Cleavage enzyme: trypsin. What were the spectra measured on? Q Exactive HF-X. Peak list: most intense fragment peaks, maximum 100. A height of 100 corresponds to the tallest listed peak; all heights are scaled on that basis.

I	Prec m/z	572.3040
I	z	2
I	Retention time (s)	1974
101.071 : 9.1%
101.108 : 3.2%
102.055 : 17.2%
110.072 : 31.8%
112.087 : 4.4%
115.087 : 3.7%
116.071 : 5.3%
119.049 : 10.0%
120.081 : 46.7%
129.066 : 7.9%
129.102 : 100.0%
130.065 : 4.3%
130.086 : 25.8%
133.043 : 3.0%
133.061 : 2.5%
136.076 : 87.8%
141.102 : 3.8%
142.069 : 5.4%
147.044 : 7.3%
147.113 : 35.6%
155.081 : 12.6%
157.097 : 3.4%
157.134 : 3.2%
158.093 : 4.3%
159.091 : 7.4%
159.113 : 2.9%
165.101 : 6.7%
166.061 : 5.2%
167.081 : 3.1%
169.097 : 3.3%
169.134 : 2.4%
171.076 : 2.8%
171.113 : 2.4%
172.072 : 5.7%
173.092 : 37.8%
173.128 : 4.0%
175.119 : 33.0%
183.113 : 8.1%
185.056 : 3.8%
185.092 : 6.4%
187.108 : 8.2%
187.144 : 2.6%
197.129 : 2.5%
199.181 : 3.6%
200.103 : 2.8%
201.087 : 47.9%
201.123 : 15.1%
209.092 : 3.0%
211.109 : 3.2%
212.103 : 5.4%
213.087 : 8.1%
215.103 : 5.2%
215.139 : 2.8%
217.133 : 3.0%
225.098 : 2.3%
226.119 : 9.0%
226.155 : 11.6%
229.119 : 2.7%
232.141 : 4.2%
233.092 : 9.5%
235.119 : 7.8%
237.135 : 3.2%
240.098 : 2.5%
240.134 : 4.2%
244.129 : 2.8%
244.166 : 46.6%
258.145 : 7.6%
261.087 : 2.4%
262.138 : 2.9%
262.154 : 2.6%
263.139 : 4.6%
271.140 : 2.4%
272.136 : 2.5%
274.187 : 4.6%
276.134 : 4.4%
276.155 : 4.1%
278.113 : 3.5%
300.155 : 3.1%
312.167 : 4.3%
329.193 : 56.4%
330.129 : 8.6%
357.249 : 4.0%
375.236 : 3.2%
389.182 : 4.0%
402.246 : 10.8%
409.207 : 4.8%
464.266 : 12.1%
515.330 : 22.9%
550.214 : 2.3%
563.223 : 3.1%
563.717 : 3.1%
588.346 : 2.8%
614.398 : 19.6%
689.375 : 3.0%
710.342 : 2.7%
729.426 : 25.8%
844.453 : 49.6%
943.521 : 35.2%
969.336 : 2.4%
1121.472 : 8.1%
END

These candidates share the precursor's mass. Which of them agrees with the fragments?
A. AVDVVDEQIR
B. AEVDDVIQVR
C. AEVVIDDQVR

AEVDDVIQVR (B). How many b and y ions does each candidate match? 2 for A, 10 for B and 7 for C.

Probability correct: 99%
Marked peaks: {"844.453": "y7", "201.087": "b2", "173.092": "a2", "943.521": "y8", "175.119": "y1", "729.426": "y6", "515.330": "y4", "614.398": "y5", "102.055": "E immonium", "402.246": "y3", "101.071": "Q immonium", "330.129": "int VDD", "274.187": "y2", "112.087": "R-NH3 immonium", "158.093": "y1-NH3", "300.155": "b3"}